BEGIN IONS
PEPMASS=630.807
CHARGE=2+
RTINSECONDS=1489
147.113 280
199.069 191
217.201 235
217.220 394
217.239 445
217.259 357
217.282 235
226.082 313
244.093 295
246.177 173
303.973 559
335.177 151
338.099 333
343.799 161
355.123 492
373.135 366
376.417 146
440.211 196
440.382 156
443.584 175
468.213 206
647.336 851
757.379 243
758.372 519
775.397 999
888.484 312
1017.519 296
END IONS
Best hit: ENEIQSANEVK, 99%
Bonds covered: 5 of 10; Source protein: Kinesin-like protein (kif5bb, A0A0R4IRM1); Location: 684-694; Taxon: Danio rerio; Precursor neutral mass: 1259.599 Da
Peaks accounted for: 775.40 -> y7, 647.34 -> y6, 758.37 -> y7-NH3, 355.12 -> b3-H2O, 373.14 -> b3, 226.08 -> b2-H2O, 888.48 -> y8, 1017.52 -> y9, 244.09 -> b2, 147.11 -> y1, 757.38 -> y7-H2O, 468.21 -> b4-H2O

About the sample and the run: Species of origin: Danio rerio. Conditions of this sample: material: photoreceptor outer segments (retina); genotype: bbs1 knockout; time: adult, 5 months; extract: sucrose gradient enriched outer segments. Digestion: trypsin. Spectra were recorded on Q Exactive HF using HCD fragmentation.